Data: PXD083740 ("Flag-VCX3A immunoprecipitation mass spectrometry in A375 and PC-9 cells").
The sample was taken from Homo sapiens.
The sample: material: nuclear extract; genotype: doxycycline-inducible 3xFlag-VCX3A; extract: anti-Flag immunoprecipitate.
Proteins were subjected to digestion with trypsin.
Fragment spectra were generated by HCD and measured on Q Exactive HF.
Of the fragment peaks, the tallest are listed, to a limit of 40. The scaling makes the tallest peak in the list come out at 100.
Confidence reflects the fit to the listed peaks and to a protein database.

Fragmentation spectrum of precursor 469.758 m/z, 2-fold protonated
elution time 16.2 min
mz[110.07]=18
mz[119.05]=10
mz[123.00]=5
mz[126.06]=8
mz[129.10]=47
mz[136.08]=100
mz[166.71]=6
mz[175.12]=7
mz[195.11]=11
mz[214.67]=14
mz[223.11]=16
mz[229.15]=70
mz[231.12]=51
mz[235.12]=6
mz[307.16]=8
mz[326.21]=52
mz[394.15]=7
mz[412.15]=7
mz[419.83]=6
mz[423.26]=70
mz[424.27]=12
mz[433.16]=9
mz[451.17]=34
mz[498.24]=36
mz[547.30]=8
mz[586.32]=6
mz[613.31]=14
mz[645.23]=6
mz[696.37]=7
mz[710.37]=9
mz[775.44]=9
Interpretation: YSKHPPPL (90%)
Modifications: none
Share of listed intensity explained: 62%
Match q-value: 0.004
Protein: Sequestosome-1 (SQSTM1, Q13501)
Taxon: Homo sapiens
Precursor neutral mass: 937.501 Da
Termini: one end was not made by the enzyme
Fragment annotation: 110.07 [imm H], 136.08 [imm Y], 195.11 [int(PP)], 223.11 [a2], 229.15 [y2], 307.16 [b5++], 326.21 [y3], 423.26 [y4], 498.24 [b4-H2O], 613.31 [b5], 710.37 [b6], 775.44 [y7]